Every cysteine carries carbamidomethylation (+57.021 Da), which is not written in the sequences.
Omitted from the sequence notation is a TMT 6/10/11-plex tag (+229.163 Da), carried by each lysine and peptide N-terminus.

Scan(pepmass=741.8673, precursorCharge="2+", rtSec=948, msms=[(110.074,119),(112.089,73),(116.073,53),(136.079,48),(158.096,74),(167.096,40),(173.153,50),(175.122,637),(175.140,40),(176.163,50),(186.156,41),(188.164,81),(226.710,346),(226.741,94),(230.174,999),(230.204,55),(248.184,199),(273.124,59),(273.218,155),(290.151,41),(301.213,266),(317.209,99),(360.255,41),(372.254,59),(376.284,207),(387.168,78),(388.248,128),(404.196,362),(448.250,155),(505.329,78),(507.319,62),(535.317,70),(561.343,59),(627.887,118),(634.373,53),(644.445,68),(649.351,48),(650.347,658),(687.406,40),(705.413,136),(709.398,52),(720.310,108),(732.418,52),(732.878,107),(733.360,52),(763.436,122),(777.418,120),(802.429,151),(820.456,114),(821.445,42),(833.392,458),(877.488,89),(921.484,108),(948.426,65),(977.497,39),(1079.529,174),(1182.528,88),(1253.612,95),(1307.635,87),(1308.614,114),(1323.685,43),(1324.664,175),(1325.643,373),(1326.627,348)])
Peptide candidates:
1) ASFDLGGSDNDR, 0.99
Modified residues: only the fixed ones | Elemental formula: C58[13C]4H96N17[15N]O24 | Mass error: +16.9 ppm | Matched intensity: 55% | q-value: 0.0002 | Order not fixed by the main ion series: S8-D9
Peak annotations: 112.089 = immonium R-NH3 | 158.096 = y1-NH3 | 175.122 = y1 | 230.174 = intact tag | 273.124 = y2-NH3 | 273.218 = a1 | 290.151 = y2 | 301.213 = b1 | 360.255 = a2 | 387.168 = y3-NH3 | 388.248 = b2 | 404.196 = y3 | 507.319 = a3 | 535.317 = b3 | 650.347 = b4 | 720.310 = y7 | 733.360 = parent-NH3^2 | 763.436 = b5 | 820.456 = b6 | 833.392 = y8 | 877.488 = b7 | 948.426 = y9 | 1079.529 = b9 | 1182.528 = y11 | 1308.614 = b11

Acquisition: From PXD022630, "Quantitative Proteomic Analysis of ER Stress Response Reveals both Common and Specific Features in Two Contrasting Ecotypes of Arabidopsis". Origin (species): Arabidopsis thaliana. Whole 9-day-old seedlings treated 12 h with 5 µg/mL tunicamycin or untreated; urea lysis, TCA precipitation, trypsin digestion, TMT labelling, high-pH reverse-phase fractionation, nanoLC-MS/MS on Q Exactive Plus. Recorded for this sample: material: whole seedlings. Digest: trypsin. MS/MS fragmentation: HCD.